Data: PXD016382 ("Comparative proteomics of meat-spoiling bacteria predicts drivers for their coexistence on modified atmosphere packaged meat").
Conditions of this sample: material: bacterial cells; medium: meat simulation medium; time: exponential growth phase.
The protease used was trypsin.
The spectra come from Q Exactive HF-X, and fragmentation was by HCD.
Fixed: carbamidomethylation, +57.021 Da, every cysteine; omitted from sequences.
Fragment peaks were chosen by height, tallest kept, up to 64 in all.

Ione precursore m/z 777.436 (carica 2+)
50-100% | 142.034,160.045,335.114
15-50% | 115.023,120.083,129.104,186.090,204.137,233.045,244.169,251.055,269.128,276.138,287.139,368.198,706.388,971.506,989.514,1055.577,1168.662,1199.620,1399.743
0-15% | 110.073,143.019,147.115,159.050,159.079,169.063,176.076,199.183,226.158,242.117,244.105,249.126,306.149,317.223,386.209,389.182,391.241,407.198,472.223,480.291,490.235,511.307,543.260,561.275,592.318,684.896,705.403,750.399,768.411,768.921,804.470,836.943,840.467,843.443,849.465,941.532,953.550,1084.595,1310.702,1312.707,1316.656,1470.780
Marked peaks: 147.12: y1 +K; 244.17: y2 +P; 391.24: y3 +F; 592.32: y5 +SN; 705.40: y6 +L; 804.47: y7 +V; 941.53: y8 +H; 1055.58: y9 +N; 1168.66: y10 +I; 684.90: y12++ +TV; 186.09: b2 +GQ; 287.14: b3 +T; 386.21: b4 +V; 750.40: b7 +INH; 849.47: b8 +V; 1310.70: b12; 129.10: y1-H2O; 226.16: y2-H2O; 169.06: b2-NH3; 269.13: b3-H2O; 368.20: b4-H2O; 768.92: precursor-NH3++; 110.07: imm(H); 120.08: imm(F)
Best candidate: GQTVINHVLSNFPK (0.99)
Molecular formula: C70H112N20O20
Theoretical neutral mass: 1552.8362 Da
Matched intensity: 34%
Backbone bonds with an ion: 11 of 13